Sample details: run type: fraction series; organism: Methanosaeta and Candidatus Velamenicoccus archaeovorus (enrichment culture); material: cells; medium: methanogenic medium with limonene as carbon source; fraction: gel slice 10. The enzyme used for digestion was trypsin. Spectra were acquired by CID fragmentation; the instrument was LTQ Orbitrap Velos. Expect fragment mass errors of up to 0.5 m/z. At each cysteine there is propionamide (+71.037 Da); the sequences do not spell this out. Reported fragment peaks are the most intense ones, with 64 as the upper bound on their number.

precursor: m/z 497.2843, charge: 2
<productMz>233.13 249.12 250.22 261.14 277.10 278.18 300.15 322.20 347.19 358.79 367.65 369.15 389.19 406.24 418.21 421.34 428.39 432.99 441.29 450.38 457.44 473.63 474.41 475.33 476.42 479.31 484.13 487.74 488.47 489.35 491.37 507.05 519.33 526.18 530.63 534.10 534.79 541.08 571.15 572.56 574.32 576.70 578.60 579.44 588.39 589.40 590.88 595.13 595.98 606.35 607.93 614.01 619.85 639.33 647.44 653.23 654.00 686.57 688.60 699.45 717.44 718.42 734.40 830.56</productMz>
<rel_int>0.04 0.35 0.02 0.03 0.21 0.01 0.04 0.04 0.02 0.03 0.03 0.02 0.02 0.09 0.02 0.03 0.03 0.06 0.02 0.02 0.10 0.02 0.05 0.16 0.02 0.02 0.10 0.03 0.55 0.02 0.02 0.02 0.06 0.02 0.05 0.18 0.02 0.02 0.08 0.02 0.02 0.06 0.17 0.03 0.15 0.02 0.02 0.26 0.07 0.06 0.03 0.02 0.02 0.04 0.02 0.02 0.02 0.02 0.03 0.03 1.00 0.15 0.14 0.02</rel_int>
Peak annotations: 347.19 is y3 | 418.21 is y4 | 475.33 is y5 | 588.39 is y6 | 717.44 is y7 | 830.56 is y8 | 277.10 is b2 | 406.24 is b3 | 519.33 is b4 | 699.45 is y7-H2O | 249.12 is a2 | 491.37 is a4 | 488.47 is parent-H2O^2+ | 476.42 is y5 13C | 589.40 is y6 13C | 718.42 is y7 13C
Hits:
1) YIELGALSK | 0.99
PTMs: none
Mass error: -0.2 ppm
Share of listed intensity explained: 57%
Cleavages seen: 6 of 8
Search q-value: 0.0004
Observed mass: 992.554 Da
Order not shown by the fragments: L7-K9